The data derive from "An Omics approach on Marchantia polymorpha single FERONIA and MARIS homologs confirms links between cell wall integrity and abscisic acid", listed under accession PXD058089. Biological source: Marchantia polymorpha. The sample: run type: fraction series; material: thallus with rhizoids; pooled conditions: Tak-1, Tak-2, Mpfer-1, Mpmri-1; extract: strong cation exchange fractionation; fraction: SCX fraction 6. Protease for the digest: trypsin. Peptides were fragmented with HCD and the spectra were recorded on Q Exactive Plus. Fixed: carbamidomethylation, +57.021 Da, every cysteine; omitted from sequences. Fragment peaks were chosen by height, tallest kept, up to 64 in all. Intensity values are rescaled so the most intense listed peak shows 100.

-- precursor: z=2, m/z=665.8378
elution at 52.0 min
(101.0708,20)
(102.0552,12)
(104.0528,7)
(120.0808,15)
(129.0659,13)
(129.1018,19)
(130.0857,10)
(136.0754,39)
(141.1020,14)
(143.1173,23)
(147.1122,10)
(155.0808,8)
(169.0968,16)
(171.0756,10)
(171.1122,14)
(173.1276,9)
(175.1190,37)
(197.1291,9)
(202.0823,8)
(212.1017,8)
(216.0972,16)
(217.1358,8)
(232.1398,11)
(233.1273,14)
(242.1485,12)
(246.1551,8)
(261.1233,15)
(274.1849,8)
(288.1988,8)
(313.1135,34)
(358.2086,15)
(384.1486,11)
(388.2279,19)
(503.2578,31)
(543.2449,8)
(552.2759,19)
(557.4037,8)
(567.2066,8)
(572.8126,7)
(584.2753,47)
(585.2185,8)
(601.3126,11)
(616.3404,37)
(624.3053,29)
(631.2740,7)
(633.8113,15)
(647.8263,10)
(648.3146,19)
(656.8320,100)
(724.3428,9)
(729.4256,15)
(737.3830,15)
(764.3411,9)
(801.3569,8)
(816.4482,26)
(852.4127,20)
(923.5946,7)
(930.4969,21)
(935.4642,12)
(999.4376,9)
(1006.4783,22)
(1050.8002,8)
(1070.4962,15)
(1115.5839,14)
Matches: {"QSGGANSLIDNVR": "99%"}
Mods: none
Chemical formula: C53H91N19O21
Calculated monoisotopic mass: 1329.6637 Da
Matched intensity: 38%
Bond coverage: 9 of 12
Organism: Marchantia polymorpha
Neutral mass: 1329.661 Da
Order taken from the database: Q1-S2, G3-A5
Fragment annotation: y1 = 175.1190 | y2 = 274.1849 | y3 = 388.2279 | y4 = 503.2578 | y5 = 616.3404 | y6 = 729.4256 | y7 = 816.4482 | y8 = 930.4969 | y11 = 1115.5839 | b2 = 216.0972 | b4-NH3 = 313.1135 | b5-NH3 = 384.1486 | b7-NH3 = 585.2185 | a1 = 101.0708 | precursor-H2O++ = 656.8320 | internal-SGG = 202.0823